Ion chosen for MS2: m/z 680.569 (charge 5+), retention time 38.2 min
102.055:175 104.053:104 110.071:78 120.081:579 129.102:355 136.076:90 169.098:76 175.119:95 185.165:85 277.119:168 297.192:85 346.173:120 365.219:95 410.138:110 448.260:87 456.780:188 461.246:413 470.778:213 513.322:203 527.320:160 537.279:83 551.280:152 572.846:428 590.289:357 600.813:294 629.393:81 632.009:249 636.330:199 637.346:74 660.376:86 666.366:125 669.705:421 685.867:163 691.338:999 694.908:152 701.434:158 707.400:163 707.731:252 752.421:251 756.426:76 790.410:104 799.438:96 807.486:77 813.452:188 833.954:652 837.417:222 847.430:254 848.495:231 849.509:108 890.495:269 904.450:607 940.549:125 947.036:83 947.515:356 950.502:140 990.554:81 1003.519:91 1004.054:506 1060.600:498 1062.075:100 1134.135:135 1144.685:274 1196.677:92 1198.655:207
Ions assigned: y6+ at 691.338; y9+ at 904.450; F immonium at 120.081; b20++ at 1004.054; b21++ at 1060.600; b20+++ at 669.705; y4+ at 461.246; y5+ at 590.289; b19++ at 947.515; b12++ at 600.813; b18++ at 890.495; y8+ at 847.430; b21+++ isotope at 707.731; b19+++ at 632.009; b23++ at 1198.655; b13++ at 636.330; b16++ at 813.452; E immonium at 102.055; int FE at 277.119; b21+++ at 707.400; b14++ at 685.867; b11++ at 551.280; b22++ at 1134.135; y6++ at 346.173; y7+ at 790.410; M immonium at 104.053; b23+++ at 799.438; y1+ at 175.119; y10+ at 1003.519; b22+++ at 756.426
Putative peptide: MGKGKGAVEGWVAVVRPGNILFEVGGVTESQAR, probability 99%
PTMs: none
Theoretical neutral mass: 3397.7929 Da
Intensity explained: 60%
Backbone bonds with an ion: 18 of 32
Source protein: Large ribosomal subunit protein uL16 (rplP, B2UMT2)
Organism: Akkermansia muciniphila
Measured neutral mass: 3397.809 Da
Likely also present: SSVKKEPALIYDMLPAKFTALQLR/4 at m/z 680.64, with y6+ at 701.434; y7+ at 848.495; b9+ at 940.549; y10+ at 1144.685

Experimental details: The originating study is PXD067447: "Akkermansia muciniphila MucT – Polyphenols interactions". Species: Akkermansia muciniphila ATCC BAA-835. Sample details: strain: MucT (ATCC BAA-835); material: cells; medium: basal medium; treatment: vehicle control; time: 21 h. Proteins were proteolysed with trypsin. Acquired on Orbitrap Exploris 480 with HCD.